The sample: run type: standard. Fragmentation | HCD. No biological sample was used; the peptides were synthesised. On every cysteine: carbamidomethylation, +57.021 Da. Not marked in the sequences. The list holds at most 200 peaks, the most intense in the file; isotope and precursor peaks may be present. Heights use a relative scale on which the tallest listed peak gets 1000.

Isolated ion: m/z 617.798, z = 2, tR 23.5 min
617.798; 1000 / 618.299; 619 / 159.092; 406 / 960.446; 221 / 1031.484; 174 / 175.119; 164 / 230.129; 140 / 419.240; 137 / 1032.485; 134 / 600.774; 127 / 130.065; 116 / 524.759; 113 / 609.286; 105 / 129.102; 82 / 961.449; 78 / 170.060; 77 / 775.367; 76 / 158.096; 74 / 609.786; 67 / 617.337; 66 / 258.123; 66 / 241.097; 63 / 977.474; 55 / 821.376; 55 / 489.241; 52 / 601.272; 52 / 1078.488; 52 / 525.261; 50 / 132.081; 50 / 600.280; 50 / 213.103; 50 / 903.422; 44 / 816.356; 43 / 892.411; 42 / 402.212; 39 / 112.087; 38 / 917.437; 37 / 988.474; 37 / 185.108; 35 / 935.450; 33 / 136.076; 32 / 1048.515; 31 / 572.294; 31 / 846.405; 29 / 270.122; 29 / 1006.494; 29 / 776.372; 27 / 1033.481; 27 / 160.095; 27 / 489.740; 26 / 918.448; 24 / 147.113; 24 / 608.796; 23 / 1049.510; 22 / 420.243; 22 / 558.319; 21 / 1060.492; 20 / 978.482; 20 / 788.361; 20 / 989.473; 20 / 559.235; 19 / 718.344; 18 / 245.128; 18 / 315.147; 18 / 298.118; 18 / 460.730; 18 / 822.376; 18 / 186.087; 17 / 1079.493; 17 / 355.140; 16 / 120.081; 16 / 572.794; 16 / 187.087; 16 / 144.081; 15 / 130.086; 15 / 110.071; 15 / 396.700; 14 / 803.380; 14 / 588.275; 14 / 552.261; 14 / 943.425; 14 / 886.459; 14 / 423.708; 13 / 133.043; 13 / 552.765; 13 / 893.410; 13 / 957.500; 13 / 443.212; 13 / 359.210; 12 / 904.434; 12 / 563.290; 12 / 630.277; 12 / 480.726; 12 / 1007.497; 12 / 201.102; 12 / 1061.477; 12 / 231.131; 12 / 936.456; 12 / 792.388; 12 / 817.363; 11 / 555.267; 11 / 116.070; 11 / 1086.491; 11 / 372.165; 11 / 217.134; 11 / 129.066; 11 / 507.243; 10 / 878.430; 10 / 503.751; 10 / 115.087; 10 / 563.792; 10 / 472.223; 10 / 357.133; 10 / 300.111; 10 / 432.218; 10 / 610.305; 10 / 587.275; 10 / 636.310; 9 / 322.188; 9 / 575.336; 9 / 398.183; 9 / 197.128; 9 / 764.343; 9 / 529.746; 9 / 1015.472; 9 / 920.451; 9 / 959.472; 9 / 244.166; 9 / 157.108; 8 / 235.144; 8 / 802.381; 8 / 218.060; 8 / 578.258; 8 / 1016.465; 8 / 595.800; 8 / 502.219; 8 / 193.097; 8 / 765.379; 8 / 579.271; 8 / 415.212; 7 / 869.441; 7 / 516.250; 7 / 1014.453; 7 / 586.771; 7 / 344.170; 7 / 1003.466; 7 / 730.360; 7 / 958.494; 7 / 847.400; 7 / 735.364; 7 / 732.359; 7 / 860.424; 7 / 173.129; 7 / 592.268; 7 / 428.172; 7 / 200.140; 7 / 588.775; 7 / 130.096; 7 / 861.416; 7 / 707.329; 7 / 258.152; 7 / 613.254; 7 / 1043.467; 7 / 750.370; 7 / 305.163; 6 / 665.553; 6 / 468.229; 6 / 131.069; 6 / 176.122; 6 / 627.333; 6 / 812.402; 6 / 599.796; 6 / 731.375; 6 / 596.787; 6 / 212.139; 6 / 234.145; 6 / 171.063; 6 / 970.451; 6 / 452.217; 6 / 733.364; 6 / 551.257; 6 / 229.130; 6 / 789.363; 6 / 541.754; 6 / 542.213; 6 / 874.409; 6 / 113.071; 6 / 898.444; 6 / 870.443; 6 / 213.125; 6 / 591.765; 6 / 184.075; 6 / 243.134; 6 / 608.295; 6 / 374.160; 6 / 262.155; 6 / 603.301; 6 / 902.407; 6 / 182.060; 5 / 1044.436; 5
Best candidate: WAGGAGCRPFR
Conf.: secure
Mods: only the fixed ones
Theoretical neutral mass: 1233.5825 Da
Bond coverage: 10 of 10
Order taken from the database: none
Fragment annotation: imm(R-17) (112.09); imm(F) (120.08); int AG (129.07); imm(C(cam)) (133.04); y1-18 (157.11); imm(W) (159.09); imm(W) M+1 (160.10); y1 (175.12); y1 M+1 (176.12); int AGG (186.09); int PF-28 (217.13); int GC (218.06); a2 (230.13); a2 M+1 (231.13); int PF (245.13); b2 (258.12); y2-17 (305.16); b3 (315.15); y2 (322.19); a4 (344.17); b4 (372.17); int GCR (374.16); y6(2+) (396.70); y3-17 (402.21); y3 (419.24); y3 M+1 (420.24); y7-17(2+) (423.71); y7(2+) (432.22); y8-17(2+) (452.22); y8(2+) (460.73); y9-17(2+) (480.73); y9(2+) (489.24); y9(2+) M+1 (489.74); y10-17(2+) (516.25); y10(2+) (524.76); y10(2+) M+1 (525.26); y4-17 (558.32); y4 (575.34); precursor-18(2+) (608.80); precursor-17(2+) (609.29); precursor-17(2+) M+1 (609.79); precursor(2+) (617.80); precursor(2+) M+1 (618.30); y5-17 (718.34); y5 (735.36); y6-17 (775.37); y6-17 M+1 (776.37); a8 (788.36); a8 M+1 (789.36); y6 (792.39); b8 (816.36); b8 M+1 (817.36); y7-17 (846.41); y8-17 (903.42); y8 (920.45); y9-17 (960.45); y9-17 M+1 (961.45); y9 (977.47); y9 M+1 (978.48); y10-17 (1031.48); y10-17 M+1 (1032.49); y10-17 M+2 (1033.48); y10 (1048.52); y10 M+1 (1049.51)